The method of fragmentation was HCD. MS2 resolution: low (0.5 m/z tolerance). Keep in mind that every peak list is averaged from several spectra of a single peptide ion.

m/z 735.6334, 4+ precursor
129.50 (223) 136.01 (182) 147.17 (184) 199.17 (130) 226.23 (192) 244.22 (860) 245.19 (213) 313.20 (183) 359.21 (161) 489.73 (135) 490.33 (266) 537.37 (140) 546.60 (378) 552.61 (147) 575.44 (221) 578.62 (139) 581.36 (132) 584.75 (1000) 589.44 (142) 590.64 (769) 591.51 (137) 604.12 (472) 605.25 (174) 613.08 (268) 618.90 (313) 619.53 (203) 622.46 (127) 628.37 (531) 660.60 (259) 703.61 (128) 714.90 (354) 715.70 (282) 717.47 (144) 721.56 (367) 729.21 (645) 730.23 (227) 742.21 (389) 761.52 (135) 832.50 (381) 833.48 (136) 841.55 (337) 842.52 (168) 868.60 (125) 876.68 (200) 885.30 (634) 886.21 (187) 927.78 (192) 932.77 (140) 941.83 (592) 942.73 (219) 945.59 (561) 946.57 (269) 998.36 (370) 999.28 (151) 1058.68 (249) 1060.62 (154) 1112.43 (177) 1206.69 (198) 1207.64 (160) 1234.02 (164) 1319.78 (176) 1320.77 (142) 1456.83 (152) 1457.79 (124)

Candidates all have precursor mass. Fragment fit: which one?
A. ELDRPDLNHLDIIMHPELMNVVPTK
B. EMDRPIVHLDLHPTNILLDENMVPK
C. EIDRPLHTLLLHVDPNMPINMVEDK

Candidate B: EMDRPIVHLDLHPTNILLDENMVPK. Matches among the b and y ions: 5 for A, 27 for B and 11 for C.

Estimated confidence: confident, 99%
Identified fragments: 147.17 y1, 244.22 y2, 717.47 y6, 832.50 y7, 945.59 y8, 1058.68 y9, 841.55 b7, 546.60 b9++, 1206.69 b10, 604.12 b10++, 1319.78 b11, 660.60 b11++, 1456.83 b12, 729.21 b12++, 552.61 b14+++, 885.30 b15++, 590.64 b15+++, 941.83 b16++, 628.37 b16+++, 998.36 b17++, 703.61 b18+++, 1112.43 b19++, 1234.02 b21++, 226.23 y2-H2O, 932.77 b16-H2O++, 359.21 y6++ or b3-NH3, 742.21 b19+++ or y13++, 833.48 y7 isotope, 842.52 b7 isotope, 946.57 y8 isotope, 1207.64 b10 isotope, 1320.77 b11 isotope, 1457.79 b12 isotope